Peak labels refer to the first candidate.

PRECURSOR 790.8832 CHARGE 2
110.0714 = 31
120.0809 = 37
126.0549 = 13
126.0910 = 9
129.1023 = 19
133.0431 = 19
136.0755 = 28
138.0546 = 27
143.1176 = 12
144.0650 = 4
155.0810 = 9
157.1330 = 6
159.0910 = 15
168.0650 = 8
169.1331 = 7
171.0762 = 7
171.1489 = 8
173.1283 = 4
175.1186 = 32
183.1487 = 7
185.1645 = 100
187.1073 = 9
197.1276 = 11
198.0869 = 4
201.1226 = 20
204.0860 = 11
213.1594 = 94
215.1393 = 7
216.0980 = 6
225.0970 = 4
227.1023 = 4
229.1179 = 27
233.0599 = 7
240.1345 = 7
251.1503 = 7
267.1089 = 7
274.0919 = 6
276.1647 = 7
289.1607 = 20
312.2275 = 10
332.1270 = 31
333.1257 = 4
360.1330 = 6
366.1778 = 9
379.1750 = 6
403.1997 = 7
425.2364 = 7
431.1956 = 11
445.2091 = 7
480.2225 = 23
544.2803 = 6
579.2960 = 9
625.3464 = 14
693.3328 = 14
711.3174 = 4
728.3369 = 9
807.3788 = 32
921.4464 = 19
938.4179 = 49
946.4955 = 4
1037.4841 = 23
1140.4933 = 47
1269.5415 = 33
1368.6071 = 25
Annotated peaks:
- 175.1186: y1
- 276.1647: y2
- 379.1750: y3
- 480.2225: y4
- 579.2960: y5
- 693.3328: y6
- 807.3788: y7
- 938.4179: y8
- 1037.4841: y9
- 1140.4933: y10
- 1269.5415: y11
- 1368.6071: y12
- 213.1594: b2
- 312.2275: b3
- 544.2803: b5
- 185.1645: a2
- 173.1283: int VT-CO
- 201.1226: int VT
- 229.1179: int VE
- 233.0599: int EC
- 332.1270: int VEC
- 360.1330: int MNN
- 431.1956: int VVEC
Putative IDs:
  LVVECVMNNVTCTR (prob. 0.99)
Molecular formula: C64H113N19O21S3
Theoretical neutral mass: 1579.7521 Da
Backbone bonds with an ion: 12 of 13
Protein match: Fatty acid-binding protein 5 (FABP5, Q01469)
Organism: Homo sapiens
Precursor neutral mass: 1579.752 Da
Order taken from the database: L1-V2

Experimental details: The sample was taken from Homo sapiens. Protease: trypsin. Data were collected with HCD fragmentation on Q Exactive.